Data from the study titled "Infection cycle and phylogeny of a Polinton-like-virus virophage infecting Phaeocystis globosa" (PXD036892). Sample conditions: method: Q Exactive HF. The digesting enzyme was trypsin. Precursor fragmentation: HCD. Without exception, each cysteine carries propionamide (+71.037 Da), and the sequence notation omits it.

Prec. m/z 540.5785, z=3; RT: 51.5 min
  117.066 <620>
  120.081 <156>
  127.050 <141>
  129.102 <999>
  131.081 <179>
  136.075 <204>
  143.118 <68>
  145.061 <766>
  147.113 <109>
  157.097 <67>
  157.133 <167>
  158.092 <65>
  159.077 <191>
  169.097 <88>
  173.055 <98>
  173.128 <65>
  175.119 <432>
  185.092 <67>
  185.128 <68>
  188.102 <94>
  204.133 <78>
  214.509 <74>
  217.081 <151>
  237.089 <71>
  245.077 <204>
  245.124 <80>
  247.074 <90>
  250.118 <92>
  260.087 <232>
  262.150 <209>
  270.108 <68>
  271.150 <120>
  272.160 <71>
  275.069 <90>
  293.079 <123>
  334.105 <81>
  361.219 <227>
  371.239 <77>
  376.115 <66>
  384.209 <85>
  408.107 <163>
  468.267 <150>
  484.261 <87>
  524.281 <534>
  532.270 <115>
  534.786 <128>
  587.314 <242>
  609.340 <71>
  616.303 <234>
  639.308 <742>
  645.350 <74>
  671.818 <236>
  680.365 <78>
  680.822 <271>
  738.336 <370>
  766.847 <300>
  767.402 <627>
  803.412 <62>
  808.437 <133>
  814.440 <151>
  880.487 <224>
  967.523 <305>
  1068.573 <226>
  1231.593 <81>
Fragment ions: y1 (175.119) | y2 (262.150) | y3 (361.219) | y4 (524.281) | y5 (639.308) | y6 (767.402) | y6++ (384.209) | y7 (880.487) | y8 (967.523) | y8++ (484.261) | y9 (1068.573) | y9++ (534.786) | y10 (1231.593) | y10++ (616.303) | y11++ (680.822) | y12++ (738.336) | y13++ (766.847) | b2 (145.061) | b3 (260.087) | y1-NH3 (158.092) | y2-NH3 (245.124) | y11-H2O++ (671.818) | b2-H2O (127.050) | a2 (117.066) | int. GD (173.055) | int. DE-CO (217.081) | int. DE (245.077) | int. EM(diox)-H2O (275.069) | int. EM(diox) (293.079) | int. DEM(diox) (408.107) | imm. Y (136.075)
Peptide candidates:
#1 SGDEM(diox)TSLKDYVSR | 0.90
PTMs: dioxidation on M5 | Neutral mass: 1618.714 Da | Residues the ladder does not order: none